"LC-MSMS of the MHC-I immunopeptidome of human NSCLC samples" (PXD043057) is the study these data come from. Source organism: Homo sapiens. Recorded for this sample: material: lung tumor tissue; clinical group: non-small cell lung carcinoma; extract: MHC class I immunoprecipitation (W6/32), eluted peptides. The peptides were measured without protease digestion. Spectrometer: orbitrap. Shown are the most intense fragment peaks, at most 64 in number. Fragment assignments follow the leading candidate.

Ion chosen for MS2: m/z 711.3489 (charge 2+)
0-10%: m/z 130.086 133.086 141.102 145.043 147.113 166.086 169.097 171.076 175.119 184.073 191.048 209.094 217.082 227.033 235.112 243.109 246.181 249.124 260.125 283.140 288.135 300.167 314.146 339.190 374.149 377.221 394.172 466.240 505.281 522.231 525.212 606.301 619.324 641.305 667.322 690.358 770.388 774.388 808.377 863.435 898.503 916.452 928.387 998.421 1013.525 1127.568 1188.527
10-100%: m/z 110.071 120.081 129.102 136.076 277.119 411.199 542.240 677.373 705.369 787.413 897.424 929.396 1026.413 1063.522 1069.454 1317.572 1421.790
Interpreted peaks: 166.086 = y1, 898.503 = b7, 1013.525 = b8, 1127.568 = b9, 277.119 = y2-H2O, 120.081 = imm(F)
Top candidate: EEIRKIEDNEF
Confidence in the match: probable
Monoisotopic mass: 1420.6834 Da
Error: -0.1 ppm
Source protein: Nardilysin (NRDC, O43847)
Residues: 543-553
Protein's organism: Homo sapiens
Precursor neutral mass: 1420.683 Da
Order not shown by the fragments: E1-E7